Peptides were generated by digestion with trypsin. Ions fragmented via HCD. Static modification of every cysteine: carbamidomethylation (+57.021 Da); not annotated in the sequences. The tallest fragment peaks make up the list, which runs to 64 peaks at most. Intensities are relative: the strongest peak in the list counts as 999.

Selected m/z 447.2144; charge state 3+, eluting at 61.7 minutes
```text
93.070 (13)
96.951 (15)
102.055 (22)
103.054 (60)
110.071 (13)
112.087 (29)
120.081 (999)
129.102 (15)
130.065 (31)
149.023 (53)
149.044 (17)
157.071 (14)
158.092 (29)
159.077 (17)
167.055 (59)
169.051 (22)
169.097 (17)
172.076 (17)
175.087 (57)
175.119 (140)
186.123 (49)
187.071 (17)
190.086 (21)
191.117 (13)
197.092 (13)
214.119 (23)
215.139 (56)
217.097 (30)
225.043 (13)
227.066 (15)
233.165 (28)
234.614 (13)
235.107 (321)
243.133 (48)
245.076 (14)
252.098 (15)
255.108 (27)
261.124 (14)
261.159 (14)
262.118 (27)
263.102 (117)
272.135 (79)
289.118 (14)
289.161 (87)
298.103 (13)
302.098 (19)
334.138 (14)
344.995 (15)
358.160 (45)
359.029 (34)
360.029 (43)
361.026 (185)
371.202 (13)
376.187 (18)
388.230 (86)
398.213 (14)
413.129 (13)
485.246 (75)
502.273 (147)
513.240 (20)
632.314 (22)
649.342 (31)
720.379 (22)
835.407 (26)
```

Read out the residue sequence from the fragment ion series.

A neutral mass of 1338.621 Da follows from the precursor at m/z 447.2144 with charge 3+.

y ions read from the C-terminal end; the starting point is water plus a proton (19.018):
y1 175.119: +156.101 = R
y2 289.161: +114.042 = N
y3 388.230: +99.069 = V
y4 502.273: +114.043 = N
y5 649.342: +147.069 = F
y6 720.379: +71.037 = A
y7 835.407: +115.028 = D
Subtracting the last y ion from MH+: 504.22 = unidentified residues

b series read N-terminus first; origin at a proton (1.007):
b2 263.102: +262.095 = perhaps D + F, or M + M (order unknown)
b3 376.187: +113.085 = L/I

Across the two ladders, b 376.187 to the complement of y 835.407: 129.04 = E

What the steps support is [262.095 Da]LEDAFNVNR; they leave the rest open. L stands for leucine or isoleucine, which have the same mass.

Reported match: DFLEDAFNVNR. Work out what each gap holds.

The gap of 262.095 is DF, calculated 262.095.
The whole peptide comes to 1338.620 Da, against 1338.621 measured.

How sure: high, 99%
Peak assignments: 102.055 is immonium E; 112.087 is immonium R-17; 120.081 is immonium F; 158.092 is y(1)-17; 159.077 is internal DA-28; 175.119 is y(1); 186.123 is internal NV-28; 187.071 is internal DA; 214.119 is internal NV; 215.139 is internal LE-28; 227.066 is internal ED-18; 233.165 is internal FL-28; 235.107 is a(2); 243.133 is internal LE; 245.076 is internal ED; 261.159 is internal FL; 262.118 is internal FN; 263.102 is b(2); 272.135 is y(2)-17; 289.161 is y(2); 334.138 is internal DAF; 358.160 is internal LED; 371.202 is y(3)-17; 376.187 is b(3); 388.230 is y(3); 485.246 is y(4)-17; 502.273 is y(4); 632.314 is y(5)-17; 649.342 is y(5); 720.379 is y(6); 835.407 is y(7)